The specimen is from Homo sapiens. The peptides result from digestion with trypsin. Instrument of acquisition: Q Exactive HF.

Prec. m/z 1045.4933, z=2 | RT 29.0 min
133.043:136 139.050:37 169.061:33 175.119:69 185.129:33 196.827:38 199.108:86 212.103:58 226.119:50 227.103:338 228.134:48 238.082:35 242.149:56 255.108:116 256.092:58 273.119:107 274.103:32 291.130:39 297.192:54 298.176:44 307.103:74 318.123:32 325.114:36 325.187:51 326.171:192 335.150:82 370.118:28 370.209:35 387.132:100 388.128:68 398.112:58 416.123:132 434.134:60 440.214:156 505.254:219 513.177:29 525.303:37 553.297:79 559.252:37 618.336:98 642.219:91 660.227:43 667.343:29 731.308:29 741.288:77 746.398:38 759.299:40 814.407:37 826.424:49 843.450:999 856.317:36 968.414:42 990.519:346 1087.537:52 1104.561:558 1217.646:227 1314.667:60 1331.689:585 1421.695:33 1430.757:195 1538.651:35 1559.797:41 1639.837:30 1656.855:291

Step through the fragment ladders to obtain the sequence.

With m/z 1045.4933 and charge 2+, the precursor has a neutral mass of 2088.972 Da.

From a start of water plus a proton (19.018), the y ions read from the C-terminal end:
y1 175.119: +156.101 = R
y2 335.150: +160.031 = C(+57.02)
y4 505.254: +170.104 = a gap, perhaps A + V, or G + L/I
y5 618.336: +113.082 = L/I
y6 746.398: +128.062 = Q
y7 843.450: +97.052 = P
y8 990.519: +147.069 = F
y9 1104.561: +114.042 = N
y10 1217.646: +113.085 = L/I
y11 1331.689: +114.043 = N
y12 1430.757: +99.068 = V
y13 1559.797: +129.040 = tentatively E
y14 1656.855: +97.058 = P
Beyond the last y ion, up to the whole peptide (MH+): 433.12 = a stretch that the mass alone does not identify

The b series is read from the N-terminus and starts from a proton (1.007):
b 274.103: +273.096 = a gap, perhaps C(+57.02) + L/I, or S + W
b 434.134: +160.031 = C(+57.02)
b 660.227: +226.093 = a gap, perhaps E + P
b 759.299: +99.072 = V

Combined: {273.096}C[Carbamidomethyl]P{129.040}VNLNFPQL{170.104}C[Carbamidomethyl]R. These steps give only the mass of each gap. I and L are not distinguished.

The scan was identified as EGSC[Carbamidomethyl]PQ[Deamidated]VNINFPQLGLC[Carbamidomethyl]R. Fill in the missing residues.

273.096: EGS, 273.096 by calculation
129.040: Q[Deamidated], 129.043 by calculation
170.104: GL, 170.106 by calculation
Its calculated mass is 2088.972 Da, and the precursor gives 2088.972.

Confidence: 99%
Explained peaks: 175.119: y1 | 335.150: y2 | 505.254: y4 | 618.336: y5 | 746.398: y6 | 843.450: y7 | 990.519: y8 | 1104.561: y9 | 1217.646: y10 | 1331.689: y11 | 1430.757: y12 | 1559.797: y13 | 1656.855: y14 | 274.103: b3 | 434.134: b4 | 660.227: b6 | 759.299: b7 | 318.123: y2-NH3 | 826.424: y7-NH3 | 1087.537: y9-NH3 | 1314.667: y11-NH3 | 1639.837: y14-NH3 | 169.061: b2-H2O | 256.092: b3-H2O | 416.123: b4-H2O | 513.177: b5-H2O | 642.219: b6-H2O | 741.288: b7-H2O | 856.317: b8-NH3 | 968.414: b9-H2O | 199.108: int PQ[Deamidated]-CO | 226.119: int PQ | 227.103: int PQ[Deamidated] | 228.134: int NI | 242.149: int QL | 326.171: int PQ[Deamidated]V | 387.132: int C[Carbamidomethyl]PQ[Deamidated] | 440.214: int PQ[Deamidated]VN | 553.297: int PQ[Deamidated]VNI | 667.343: int PQ[Deamidated]VNIN | 133.043: immonium C(cam)